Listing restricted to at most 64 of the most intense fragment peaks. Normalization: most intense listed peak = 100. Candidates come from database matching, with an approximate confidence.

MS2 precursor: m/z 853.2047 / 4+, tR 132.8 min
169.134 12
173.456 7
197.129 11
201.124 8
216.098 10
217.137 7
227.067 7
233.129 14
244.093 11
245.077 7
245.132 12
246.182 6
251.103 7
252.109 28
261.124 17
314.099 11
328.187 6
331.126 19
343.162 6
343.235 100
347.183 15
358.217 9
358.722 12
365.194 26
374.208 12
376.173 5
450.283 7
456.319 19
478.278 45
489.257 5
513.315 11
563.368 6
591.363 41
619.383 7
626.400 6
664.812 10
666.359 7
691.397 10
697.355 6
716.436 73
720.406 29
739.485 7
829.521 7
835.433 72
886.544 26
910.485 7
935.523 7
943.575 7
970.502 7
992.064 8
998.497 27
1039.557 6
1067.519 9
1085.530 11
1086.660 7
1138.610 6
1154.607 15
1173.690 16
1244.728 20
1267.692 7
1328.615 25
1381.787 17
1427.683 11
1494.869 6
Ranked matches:
  HNLLLEDYSQDVIMLMLHASSLGLPYLPVK, probability 99%
Chemical formula: C156H249N37O44S2 | Calculated mass: 3408.7826 Da | Precursor error: +2.1 ppm | Intensity explained: 90% | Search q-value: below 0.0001 | Protein match: Glutaconate CoA-transferase subunit A (gctA, D5RC25) | Taxon: Fusobacterium nucleatum | Precursor neutral mass: 3408.790 Da
Assigned peaks: 343.235: y3; 716.436: y6; 835.433: b7; 478.278: b4; 591.363: b5; 720.406: b6; 252.109: b2; 998.497: b8; 886.544: y8; 365.194: b3; 1328.615: b11; 1244.728: y12; 331.126: int SQD; 456.319: y4; 261.124: int PY; 1381.787: y13; 1173.690: y11; 347.183: b3-18; 233.129: int PY-28; 245.132: int IM; 169.134: int PV-28; 374.208: int LPY; 358.722: y6(2+); 1085.530: b9; 244.093: int QD; 1427.683: b12; 197.129: int PV; 664.812: b11(2+); 691.397: y13(2+); 216.098: int SQ; 1067.519: b9-18; 358.217: int IML; 992.064: y18(2+); 201.124: int SL; 227.067: int ED-18; 935.523: y17(2+); 1086.660: y10; 251.103: int YS; 829.521: y7; 970.502: a8; 450.283: a4; 245.077: int ED; 619.383: y5; 217.137: int IM-28; 246.182: y2; 328.187: int DVI; 343.162: int QDV; 1494.869: y14; 563.368: a5; 376.173: int MLM; 489.257: int IMLM
Probable co-eluting peptide: AGEADLVIAGGTESMSGAGFILPGAIR, charge 3, m/z 854.11; its peaks: 513.315: y5; 626.400: y6; 739.485: y7; 943.575: y9

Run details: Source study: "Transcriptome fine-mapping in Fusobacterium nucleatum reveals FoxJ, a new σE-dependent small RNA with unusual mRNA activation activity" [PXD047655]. Taxonomy: Fusobacterium nucleatum subsp. nucleatum ATCC 23726. The sample: strain: ATCC 23726; material: cells; genome: NZ_CP028109.1. The digest was prepared with trypsin. Mass spectrometer: Orbitrap Fusion. Fragmentation method: HCD.